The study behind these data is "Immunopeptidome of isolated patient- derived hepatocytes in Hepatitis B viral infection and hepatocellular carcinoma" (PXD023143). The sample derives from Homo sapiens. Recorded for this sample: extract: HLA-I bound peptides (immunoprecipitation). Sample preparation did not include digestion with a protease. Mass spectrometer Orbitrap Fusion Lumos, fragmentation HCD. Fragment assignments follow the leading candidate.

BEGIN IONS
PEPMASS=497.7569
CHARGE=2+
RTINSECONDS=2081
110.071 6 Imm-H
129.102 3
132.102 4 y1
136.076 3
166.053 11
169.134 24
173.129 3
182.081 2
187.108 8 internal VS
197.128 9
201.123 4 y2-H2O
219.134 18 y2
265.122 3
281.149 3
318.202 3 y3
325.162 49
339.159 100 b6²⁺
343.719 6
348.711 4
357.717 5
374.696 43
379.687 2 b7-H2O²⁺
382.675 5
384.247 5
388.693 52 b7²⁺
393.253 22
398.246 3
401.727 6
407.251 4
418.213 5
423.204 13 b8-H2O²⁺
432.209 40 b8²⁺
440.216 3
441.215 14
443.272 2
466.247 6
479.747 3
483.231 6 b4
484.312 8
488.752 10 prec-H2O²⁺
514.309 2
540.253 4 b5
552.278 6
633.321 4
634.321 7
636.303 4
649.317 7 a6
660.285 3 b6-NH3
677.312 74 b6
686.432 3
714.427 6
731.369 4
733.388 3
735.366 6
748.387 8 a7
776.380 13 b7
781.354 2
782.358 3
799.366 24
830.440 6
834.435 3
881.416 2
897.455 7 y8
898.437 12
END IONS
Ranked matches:
* PNRDGHVSL - 0.99
Chemical formula: C41H67N15O14; Calculated monoisotopic mass: 993.4992 Da; Precursor mass error: +0.1 ppm; Bond coverage: 6 of 8; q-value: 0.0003; Source protein: Spectrin alpha chain, non-erythrocytic 1 (SPTAN1, Q13813); Organism: Homo sapiens; Residues the ladder does not order: N2-D4